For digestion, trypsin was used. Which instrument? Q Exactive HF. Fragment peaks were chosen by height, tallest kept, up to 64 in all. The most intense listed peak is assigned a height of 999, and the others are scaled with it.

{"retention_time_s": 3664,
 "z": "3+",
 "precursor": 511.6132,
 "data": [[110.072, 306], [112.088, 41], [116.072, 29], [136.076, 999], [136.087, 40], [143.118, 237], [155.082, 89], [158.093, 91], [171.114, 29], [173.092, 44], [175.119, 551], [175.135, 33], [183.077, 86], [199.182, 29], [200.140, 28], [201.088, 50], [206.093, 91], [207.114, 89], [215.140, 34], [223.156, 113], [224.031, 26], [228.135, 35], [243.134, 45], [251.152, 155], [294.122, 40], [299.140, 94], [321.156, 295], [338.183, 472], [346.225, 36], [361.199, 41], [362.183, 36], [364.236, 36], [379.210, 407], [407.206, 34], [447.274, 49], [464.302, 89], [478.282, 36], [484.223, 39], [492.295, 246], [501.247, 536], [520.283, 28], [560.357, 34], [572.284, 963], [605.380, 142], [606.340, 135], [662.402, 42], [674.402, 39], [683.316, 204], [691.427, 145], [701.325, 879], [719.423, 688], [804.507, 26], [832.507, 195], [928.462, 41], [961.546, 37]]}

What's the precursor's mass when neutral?
Multiplying (m/z − 1.00728) by 3 gives a neutral mass of 1531.818 Da.

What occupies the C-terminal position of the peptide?
That is arginine (R).

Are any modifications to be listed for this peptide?
The answer is no.

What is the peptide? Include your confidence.
LQHLLGGIEAYYR
Reliability: 0.99
Other contenders: -

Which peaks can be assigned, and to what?
110.07: H immonium; 112.09: R-17 immonium; 136.08: Y immonium; 143.12: int(LG-28); 158.09: y1-17; 171.11: int(LG); 173.09: int(EA-28); 175.12: y1; 183.08: int(EA-18); 201.09: int(EA); 215.14: int(IE-28); 223.16: int(HL-28); 228.14: int(LGG); 243.13: int(IE); 251.15: int(HL); 321.16: y2-17; 338.18: y2; 361.20: b3-18; 362.18: b3-17; 364.24: int(HLL); 379.21: b3; 464.30: a4; 484.22: y3-17; 492.30: b4; 501.25: y3; 572.28: y4; 605.38: b5; 662.40: b6; 683.32: y5-18; 691.43: a7; 701.33: y5; 719.42: b7; 804.51: a8; 832.51: b8; 928.46: y8; 961.55: b9

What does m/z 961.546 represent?
The identity of the m/z 961.546 peak is b9: the first 9 residues (LQHLLGGIE), charge 1+.

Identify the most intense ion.
The m/z 136.076 peak is Y immonium, meaning the immonium ion of tyrosine.